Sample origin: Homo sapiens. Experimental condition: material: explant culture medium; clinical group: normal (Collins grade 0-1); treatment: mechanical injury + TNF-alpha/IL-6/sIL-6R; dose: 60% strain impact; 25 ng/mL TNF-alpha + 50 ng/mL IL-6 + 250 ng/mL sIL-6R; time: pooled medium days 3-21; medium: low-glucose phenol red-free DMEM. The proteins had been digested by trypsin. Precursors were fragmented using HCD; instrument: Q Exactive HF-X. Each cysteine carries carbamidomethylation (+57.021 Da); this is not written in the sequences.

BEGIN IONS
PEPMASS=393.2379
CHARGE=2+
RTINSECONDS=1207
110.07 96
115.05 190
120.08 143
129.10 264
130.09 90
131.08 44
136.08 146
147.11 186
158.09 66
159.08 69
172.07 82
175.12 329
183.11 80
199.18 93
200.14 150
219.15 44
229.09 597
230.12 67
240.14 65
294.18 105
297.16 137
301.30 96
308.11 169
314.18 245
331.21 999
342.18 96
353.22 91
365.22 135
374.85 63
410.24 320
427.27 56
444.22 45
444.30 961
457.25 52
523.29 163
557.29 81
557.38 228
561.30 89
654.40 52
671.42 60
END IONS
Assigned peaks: {"331.21": "y3", "444.30": "y4", "229.09": "b3", "175.12": "y1", "314.18": "y3-17", "557.38": "y5", "115.05": "b2", "342.18": "b4", "172.07": "int. GN", "158.09": "y1-17", "671.42": "y6", "427.27": "y4-17", "654.40": "y6-17"}
Likeliest peptide: GGNLLGVR - near certain
PTMs: none
Chemical formula: C33H60N12O10
Share of listed intensity explained: 56%
Bonds covered: 5 of 7
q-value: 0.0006
Source protein: Aggrecan core protein (ACAN, P16112)
Protein positions: 319-326
Precursor neutral mass: 784.461 Da
Peptide ends: one end was not made by the enzyme
Stretches of unproven order: G6-V7